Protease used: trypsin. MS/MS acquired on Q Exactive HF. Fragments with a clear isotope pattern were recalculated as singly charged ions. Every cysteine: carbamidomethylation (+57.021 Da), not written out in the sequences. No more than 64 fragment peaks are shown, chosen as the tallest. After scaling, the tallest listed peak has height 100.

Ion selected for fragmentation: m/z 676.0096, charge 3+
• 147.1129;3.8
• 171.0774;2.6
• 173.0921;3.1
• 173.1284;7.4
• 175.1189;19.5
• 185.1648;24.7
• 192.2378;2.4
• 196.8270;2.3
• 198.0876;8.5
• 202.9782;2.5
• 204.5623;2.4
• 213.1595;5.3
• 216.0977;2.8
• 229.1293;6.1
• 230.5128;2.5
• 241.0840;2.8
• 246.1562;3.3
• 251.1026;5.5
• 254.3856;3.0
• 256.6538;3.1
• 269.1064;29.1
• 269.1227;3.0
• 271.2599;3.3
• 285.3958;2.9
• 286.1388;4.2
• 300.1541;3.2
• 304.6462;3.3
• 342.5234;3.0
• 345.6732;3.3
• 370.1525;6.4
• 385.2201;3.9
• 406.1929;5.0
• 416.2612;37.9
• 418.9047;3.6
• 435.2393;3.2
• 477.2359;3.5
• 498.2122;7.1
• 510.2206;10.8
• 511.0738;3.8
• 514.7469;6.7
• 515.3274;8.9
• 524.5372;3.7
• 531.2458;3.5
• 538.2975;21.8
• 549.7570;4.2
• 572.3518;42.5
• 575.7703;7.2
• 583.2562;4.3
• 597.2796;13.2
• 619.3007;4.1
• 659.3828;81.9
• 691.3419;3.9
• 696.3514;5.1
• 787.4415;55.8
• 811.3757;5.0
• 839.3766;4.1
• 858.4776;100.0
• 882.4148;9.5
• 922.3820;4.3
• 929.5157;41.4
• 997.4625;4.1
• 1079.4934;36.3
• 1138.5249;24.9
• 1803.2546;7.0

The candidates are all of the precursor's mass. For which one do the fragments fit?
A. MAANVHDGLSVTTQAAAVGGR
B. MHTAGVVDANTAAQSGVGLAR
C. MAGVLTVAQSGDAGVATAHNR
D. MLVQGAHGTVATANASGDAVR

MHTAGVVDANTAAQSGVGLAR, listed as B. Counting the matched b and y ions gives 1 for A, 17 for B, 1 for C and 1 for D.

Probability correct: 0.99
Peaks accounted for: 858.48 y(9) | 659.38 y(7) | 787.44 y(8) | 572.35 y(6) | 929.52 y(10) | 416.26 y(4) | 1079.49 b(11)-18 | 269.11 b(2) | 175.12 y(1) | 597.28 b(6) | 882.41 b(9) | 515.33 y(5) | 198.09 int(NT-18) | 575.77 b(12)-18^2 | 498.21 b(5) | 370.15 b(3) | 229.13 y(2)-17 | 696.35 b(7) | 811.38 b(8) | 406.19 b(8)^2 | 286.14 int(VDA) | 385.22 y(8)-18^2 | 246.16 y(2) | 173.09 int(TA) | 216.10 int(NT)